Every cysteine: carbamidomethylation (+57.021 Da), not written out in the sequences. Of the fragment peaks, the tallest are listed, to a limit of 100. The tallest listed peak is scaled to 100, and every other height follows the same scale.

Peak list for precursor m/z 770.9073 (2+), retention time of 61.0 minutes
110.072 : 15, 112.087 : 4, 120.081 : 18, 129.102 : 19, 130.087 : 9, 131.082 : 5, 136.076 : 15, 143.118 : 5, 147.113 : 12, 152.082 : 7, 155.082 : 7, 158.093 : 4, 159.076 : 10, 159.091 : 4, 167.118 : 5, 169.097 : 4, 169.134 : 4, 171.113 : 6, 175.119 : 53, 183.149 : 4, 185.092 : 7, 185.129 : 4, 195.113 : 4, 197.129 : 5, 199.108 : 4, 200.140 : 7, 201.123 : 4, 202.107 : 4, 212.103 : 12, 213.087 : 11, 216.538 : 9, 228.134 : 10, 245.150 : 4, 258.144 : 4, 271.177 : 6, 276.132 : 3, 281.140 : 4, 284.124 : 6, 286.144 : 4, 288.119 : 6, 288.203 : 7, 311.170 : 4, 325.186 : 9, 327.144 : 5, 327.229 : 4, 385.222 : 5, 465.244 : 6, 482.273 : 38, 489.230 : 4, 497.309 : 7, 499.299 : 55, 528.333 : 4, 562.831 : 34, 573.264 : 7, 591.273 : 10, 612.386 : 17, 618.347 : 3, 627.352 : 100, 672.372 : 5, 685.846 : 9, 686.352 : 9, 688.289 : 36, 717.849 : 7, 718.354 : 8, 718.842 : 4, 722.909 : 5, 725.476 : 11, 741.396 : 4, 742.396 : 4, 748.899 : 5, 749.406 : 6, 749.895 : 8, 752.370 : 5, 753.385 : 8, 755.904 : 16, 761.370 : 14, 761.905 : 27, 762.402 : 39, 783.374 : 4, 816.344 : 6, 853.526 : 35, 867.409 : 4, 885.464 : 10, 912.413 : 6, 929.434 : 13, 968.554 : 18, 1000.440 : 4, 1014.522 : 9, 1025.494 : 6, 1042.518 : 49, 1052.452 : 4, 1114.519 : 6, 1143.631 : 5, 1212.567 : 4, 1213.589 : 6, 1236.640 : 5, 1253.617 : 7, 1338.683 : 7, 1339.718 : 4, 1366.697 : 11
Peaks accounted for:
imm R-NH3 112.087
a2 131.082
y1-NH3 158.093
b2 159.076
y1 175.119
internal NL-CO 200.140
internal PN 212.103
internal NL 228.134
y2-NH3 271.177
b3 288.119
y2 288.203
internal LPN 325.186
y3-NH3 385.222
y4-NH3 482.273
y4 499.299
y9++ 562.831
b5 573.264
y5 612.386
y10-H2O++ 618.347
y10++ 627.352
b6 688.289
prec-H2O++ 761.905
prec-NH3++ 762.402
b7 816.344
y7 853.526
b8-NH3 912.413
b8 929.434
y8 968.554
a9 1014.522
b9-NH3 1025.494
b9 1042.518
b11 1253.617
b12 1366.697
Proposed peptides:
* SAEERDQLLPNLR: 99%
Mods: none; Precursor error: -0.3 ppm; Explained intensity: 60%; Backbone bonds with an ion: 10 of 12; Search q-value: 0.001; Protein match: Pterin-4-alpha-carbinolamine dehydratase (Pcbd1, P61458); Organism: Mus musculus; Precursor neutral mass: 1539.800 Da

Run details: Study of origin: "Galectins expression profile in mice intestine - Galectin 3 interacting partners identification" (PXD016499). Derived from Mus musculus. The sample: strain: C57BL/6; material: jejunum enterocytes. The peptides come from proteins digested with trypsin. Ion dissociation was performed by HCD.